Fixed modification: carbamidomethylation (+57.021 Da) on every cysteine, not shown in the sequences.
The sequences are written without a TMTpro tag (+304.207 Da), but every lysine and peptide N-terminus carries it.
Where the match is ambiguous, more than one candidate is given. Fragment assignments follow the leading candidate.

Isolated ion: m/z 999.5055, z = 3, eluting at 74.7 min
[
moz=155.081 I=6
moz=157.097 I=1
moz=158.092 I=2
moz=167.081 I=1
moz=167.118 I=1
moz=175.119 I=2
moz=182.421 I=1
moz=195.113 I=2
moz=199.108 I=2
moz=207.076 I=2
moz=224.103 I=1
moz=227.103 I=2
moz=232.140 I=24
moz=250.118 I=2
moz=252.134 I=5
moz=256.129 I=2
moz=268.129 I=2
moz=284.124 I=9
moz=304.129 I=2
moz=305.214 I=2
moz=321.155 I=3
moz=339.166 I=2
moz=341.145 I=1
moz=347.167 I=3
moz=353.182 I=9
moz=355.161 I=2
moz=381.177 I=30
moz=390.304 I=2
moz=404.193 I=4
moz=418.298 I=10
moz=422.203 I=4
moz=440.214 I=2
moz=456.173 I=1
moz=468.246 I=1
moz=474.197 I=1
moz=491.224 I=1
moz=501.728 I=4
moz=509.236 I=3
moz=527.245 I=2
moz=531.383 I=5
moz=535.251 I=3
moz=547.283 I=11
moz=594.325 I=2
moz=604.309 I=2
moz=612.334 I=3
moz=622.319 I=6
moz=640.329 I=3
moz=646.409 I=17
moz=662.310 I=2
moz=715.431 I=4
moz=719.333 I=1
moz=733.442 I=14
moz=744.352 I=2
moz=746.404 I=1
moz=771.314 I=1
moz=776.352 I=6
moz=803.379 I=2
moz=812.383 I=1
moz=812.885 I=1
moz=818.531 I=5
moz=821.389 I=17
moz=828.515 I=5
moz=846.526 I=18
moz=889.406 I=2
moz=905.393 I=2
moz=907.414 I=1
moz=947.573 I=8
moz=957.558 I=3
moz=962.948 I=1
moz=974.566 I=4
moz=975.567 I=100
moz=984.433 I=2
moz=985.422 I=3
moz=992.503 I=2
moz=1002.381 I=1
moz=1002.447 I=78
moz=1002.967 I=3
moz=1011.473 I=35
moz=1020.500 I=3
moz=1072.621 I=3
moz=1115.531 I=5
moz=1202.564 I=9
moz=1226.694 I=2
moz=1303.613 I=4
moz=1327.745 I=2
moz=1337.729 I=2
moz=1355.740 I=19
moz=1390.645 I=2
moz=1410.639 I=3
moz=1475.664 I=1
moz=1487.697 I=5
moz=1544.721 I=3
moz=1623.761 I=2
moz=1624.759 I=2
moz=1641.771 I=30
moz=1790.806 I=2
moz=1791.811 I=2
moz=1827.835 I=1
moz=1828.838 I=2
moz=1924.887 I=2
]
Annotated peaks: 155.081 is int. PG | 158.092 is y1-NH3 | 167.118 is int. PP-CO | 175.119 is y1 | 195.113 is int. PP | 199.108 is int. EP-CO | 227.103 is int. EP | 232.140 is y2 | 252.134 is int. PPG | 284.124 is int. PGE | 305.214 is tag ion | 339.166 is int. PGPS | 341.145 is int. PEN | 347.167 is y3 | 381.177 is int. EPPG | 390.304 is a1 | 418.298 is b1 | 440.214 is int. PGPST | 456.173 is int. PEND | 501.728 is y9++ | 527.245 is int. PGPSTS | 531.383 is b2 | 535.251 is int. PPGEPG | 547.283 is y5 | 646.409 is b3 | 662.310 is y6 | 715.431 is b4-H2O | 733.442 is b4 | 744.352 is y14++ | 776.352 is y7 | 812.383 is y16-H2O++ | 812.885 is y16-H2O++ isotope | 818.531 is a5 | 821.389 is y16++ | 828.515 is b5-H2O | 846.526 is b5 | 905.393 is y8 | 947.573 is a6 | 957.558 is b6-H2O | 962.948 is y19++ | 975.567 is b6 | 984.433 is y9-H2O | 985.422 is y9-NH3 | 1002.447 is y9 | 1002.967 is y20-NH3++ | 1011.473 is y20++ | 1072.621 is b7 | 1115.531 is y10 | 1202.564 is y11 | 1226.694 is b9 | 1303.613 is y12 | 1327.745 is a10 | 1337.729 is b10-H2O | 1355.740 is b10 | 1390.645 is y13 | 1487.697 is y14 | 1544.721 is y15 | 1623.761 is y16-H2O | 1624.759 is y16-NH3 | 1641.771 is y16 | 1827.835 is y18 | 1828.838 is y18 isotope | 1924.887 is y19
Peptide call: LLDSLEPPGEPGPSTSIPENDTVDGR 0.99
PTMs: only the fixed ones
Monoisotopic mass: 2995.4947 Da
Share of listed intensity explained: 87%
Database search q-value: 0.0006
Protein: TFG protein (Tfg, Q9Z1A1)
Position in protein: 119-144
Protein's organism: Mus musculus
Order taken from the database: T22-V23

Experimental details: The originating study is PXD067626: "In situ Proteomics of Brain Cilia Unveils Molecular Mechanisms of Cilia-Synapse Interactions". Sample organism: Mus musculus. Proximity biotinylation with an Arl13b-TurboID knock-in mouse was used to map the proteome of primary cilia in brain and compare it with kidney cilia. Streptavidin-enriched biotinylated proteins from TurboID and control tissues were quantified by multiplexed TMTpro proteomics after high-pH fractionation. Sample conditions: extract: streptavidin-enriched biotinylated proteins; fraction: fraction 3. Digestion protease: trypsin. Fragmentation was carried out by HCD.